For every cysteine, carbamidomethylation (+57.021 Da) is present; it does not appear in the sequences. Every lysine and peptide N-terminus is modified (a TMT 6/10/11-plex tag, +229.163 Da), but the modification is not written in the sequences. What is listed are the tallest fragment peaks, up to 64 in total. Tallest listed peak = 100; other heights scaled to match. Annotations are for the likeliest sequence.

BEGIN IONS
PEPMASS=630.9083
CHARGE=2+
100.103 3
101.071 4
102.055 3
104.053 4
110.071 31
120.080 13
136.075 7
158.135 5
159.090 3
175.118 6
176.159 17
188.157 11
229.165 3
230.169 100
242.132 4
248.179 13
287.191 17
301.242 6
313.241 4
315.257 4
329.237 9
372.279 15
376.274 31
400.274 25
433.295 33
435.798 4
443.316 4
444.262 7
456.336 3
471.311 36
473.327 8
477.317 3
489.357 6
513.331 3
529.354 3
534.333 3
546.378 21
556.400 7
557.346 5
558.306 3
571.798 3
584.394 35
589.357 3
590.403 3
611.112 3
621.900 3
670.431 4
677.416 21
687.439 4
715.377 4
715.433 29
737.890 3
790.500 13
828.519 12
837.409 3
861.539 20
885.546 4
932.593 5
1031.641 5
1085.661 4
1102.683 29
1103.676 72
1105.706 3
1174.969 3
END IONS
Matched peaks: 104.053 (immonium M) | 230.169 (intact tag) | 287.191 (b_1) | 372.279 (a_2) | 376.274 (y_1) | 400.274 (b_2) | 433.295 (y_2) | 443.316 (a_3) | 471.311 (b_3) | 529.354 (y_3-NH3) | 546.378 (y_3) | 556.400 (a_4) | 584.394 (b_4) | 621.900 (p-H2O^2) | 677.416 (y_4) | 687.439 (a_5) | 715.433 (b_5) | 790.500 (y_5) | 828.519 (b_6) | 861.539 (y_6) | 885.546 (b_7)
Peptide call: GIALMLGK
Match probability: 99%
Lower-ranked matches: n/a
PTMs: only the fixed ones
Calculated monoisotopic mass: 1259.8041 Da
Mass error: -1.6 ppm
Share of listed intensity explained: 56%
Bond coverage: 7 of 7
Species: Nematostella vectensis
Neutral mass: 1259.802 Da
Residues the ladder does not order: none

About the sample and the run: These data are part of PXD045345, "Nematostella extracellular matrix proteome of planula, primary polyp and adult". The sample analysed here came from Nematostella vectensis. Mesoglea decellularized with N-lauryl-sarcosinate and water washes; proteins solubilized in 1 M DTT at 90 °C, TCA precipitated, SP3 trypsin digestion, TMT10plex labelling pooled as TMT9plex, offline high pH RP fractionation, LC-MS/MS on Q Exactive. Sample details: material: decellularized mesoglea (extracellular matrix). Digested with trypsin. The measurements were made on Q Exactive.